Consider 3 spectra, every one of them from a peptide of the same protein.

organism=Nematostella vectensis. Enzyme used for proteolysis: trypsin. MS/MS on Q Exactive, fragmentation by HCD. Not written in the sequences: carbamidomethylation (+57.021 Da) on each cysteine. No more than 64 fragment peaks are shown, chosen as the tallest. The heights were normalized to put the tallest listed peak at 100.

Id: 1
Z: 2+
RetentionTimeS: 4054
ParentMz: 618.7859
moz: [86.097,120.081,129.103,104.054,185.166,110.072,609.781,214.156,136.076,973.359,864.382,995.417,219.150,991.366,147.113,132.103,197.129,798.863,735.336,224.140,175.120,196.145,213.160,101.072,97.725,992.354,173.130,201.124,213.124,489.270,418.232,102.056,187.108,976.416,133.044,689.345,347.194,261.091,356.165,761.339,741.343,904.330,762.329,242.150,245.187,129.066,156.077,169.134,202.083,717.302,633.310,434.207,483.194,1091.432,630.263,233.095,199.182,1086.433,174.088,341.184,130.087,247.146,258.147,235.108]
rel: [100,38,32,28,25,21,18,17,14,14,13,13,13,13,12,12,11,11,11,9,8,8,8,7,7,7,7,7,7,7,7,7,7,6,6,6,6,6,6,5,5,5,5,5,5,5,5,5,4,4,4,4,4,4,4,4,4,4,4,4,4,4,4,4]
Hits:
* QLMEDMAAAEK (prob. 99%)
Fragment assignments:
ion	m/z
y1	147.11
y3	347.19
y4	418.23
y5	489.27
y7	735.34
y8	864.38
y9	995.42
b2	242.15
y1-18	129.10
y1-17	130.09
y2-18	258.15
b2-18	224.14
b3-17	356.17
a1	101.07
a2	214.16
parent-18(2+)	609.78
imm. L/I	86.10
imm. E	102.06
imm. M	104.05

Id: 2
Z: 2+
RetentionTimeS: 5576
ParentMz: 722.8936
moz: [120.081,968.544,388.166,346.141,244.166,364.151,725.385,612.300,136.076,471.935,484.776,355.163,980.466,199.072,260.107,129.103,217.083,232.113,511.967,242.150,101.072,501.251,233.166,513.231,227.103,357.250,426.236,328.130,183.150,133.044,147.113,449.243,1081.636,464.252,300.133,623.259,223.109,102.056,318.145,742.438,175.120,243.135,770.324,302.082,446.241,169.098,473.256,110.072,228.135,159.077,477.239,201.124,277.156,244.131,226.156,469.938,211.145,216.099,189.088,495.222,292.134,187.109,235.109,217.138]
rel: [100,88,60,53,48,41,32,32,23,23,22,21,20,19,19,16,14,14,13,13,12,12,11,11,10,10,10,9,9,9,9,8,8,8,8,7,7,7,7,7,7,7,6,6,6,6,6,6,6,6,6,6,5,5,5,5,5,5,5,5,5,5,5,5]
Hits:
* ESFLPEQSAVIPK (prob. 99%)
Fragment assignments:
ion	m/z
y1	147.11
y2	244.17
y3	357.25
y9	968.54
y9(2+)	484.78
y10	1081.64
b2	217.08
b3	364.15
b4	477.24
y1-18	129.10
y2-18	226.16
b2-18	199.07
b3-18	346.14
a1	102.06
a2	189.09
a4	449.24
internal-SA	159.08
internal-LP-28	183.15
internal-LP	211.15
internal-QS	216.10
internal-PE	227.10
internal-SF	235.11
internal-PEQ	355.16
internal-PEQSA	513.23
internal-PEQSAV	612.30
imm. Q	101.07
imm. F	120.08

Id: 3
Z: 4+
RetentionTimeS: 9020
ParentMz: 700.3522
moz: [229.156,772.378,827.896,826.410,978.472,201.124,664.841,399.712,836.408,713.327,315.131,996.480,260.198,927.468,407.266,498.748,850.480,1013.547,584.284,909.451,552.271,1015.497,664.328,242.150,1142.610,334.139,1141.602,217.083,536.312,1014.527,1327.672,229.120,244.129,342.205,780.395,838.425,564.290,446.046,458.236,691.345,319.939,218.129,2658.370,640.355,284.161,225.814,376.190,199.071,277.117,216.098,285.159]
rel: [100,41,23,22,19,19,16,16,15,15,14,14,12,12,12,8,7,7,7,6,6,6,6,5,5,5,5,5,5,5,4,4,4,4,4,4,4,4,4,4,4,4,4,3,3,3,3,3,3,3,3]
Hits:
* ADFIHELTSLQSEGEQYWKEFLK (prob. 99%)
Fragment assignments:
ion	m/z
y2	260.20
y3	407.27
y4	536.31
y6	850.48
y7	1013.55
y8	1141.60
y10	1327.67
y12(2+)	772.38
y13(2+)	836.41
b3	334.14
b5	584.28
b6	713.33
b7	826.41
b8	927.47
b10(2+)	564.29
y13-17(2+)	827.90
y16-17(2+)	978.47
b8-18	909.45
b9-18	996.48
b9-18(2+)	498.75
internal-SE-18	199.07
internal-SL	201.12
internal-QS	216.10
internal-SE	217.08
internal-LQ	242.15
internal-EF	277.12
internal-GEQ	315.13
internal-DFI	376.19
y8+i	1142.61

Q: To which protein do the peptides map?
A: Peptidase M16 C-terminal domain-containing protein (NEMVEDRAFT_v1g246739, A7SQB7).

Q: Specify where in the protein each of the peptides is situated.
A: ADFIHELTSLQSEGEQYWKEFLK (454-476), QLMEDMAAAEK (494-504), ESFLPEQSAVIPK (800-812).

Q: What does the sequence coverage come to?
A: In residues: 47 of 1084, or 4%.